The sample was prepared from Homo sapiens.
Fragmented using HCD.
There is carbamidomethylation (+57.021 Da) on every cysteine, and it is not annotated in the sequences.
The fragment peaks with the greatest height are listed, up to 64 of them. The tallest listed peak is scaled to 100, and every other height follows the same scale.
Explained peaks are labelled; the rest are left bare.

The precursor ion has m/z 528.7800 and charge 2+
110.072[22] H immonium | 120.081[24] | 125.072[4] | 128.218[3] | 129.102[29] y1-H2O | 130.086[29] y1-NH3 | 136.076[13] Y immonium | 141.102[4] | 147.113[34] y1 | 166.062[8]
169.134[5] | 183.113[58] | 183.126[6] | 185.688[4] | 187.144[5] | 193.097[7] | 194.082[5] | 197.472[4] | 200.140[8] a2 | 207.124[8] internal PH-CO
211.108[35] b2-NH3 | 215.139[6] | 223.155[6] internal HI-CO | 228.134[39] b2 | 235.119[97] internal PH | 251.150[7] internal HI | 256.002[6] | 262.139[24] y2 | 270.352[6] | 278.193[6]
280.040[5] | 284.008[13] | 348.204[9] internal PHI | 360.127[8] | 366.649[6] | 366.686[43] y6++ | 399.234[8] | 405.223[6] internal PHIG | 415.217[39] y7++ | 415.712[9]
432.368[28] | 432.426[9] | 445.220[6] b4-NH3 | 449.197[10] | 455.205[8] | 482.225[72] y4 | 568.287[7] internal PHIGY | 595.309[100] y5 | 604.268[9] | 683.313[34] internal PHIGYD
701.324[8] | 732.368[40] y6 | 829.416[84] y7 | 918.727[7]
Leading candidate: LNPHIGYDK
Est. probability: 0.90
Elemental formula: C48H73N13O14
Mass error: +5.2 ppm
Intensity explained: 73%
Observed mass: 1055.545 Da